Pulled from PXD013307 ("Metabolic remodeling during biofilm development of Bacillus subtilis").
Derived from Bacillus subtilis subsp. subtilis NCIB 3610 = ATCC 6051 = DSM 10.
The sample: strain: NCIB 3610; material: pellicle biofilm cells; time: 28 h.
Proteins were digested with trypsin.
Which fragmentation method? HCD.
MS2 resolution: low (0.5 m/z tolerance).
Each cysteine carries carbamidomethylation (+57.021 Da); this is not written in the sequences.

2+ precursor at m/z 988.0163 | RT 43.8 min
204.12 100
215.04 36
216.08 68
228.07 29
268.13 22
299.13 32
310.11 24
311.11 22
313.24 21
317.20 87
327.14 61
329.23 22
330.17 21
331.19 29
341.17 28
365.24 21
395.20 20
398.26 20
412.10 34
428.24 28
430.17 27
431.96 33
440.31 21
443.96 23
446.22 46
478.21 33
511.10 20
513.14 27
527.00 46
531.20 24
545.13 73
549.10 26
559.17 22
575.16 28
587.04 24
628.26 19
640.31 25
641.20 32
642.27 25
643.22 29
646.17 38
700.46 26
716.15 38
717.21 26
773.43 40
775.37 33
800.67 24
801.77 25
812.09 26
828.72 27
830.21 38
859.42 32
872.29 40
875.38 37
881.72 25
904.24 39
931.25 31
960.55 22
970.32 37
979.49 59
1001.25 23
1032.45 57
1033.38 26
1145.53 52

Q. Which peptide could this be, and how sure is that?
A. LTNTDITALKEEAEELGK
Match confidence: 0.99

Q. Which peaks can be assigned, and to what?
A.
204.12,y2+
215.04,b2+
299.13,y3-H2O+
317.20,y3+
329.23,b3+
412.10,b4-H2O+
428.24,y4-H2O+
430.17,b4+
446.22,y4+
545.13,b5+
575.16,y5+
628.26,y6-H2O+
640.31,b6-H2O+
641.20,b6-NH3+
646.17,y6+
716.15,y13++
773.43,y14++
775.37,y7+
830.21,b8+
904.24,y8+
931.25,y17++
1032.45,y9+
1033.38,y9+ iso1
1145.53,y10+

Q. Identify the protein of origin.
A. DNA topoisomerase 4 subunit A (parC, Q45066), residues 430 to 447.

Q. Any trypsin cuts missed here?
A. After K10; 1 in total.

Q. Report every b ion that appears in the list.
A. b2, b3, b4, b5 and b8.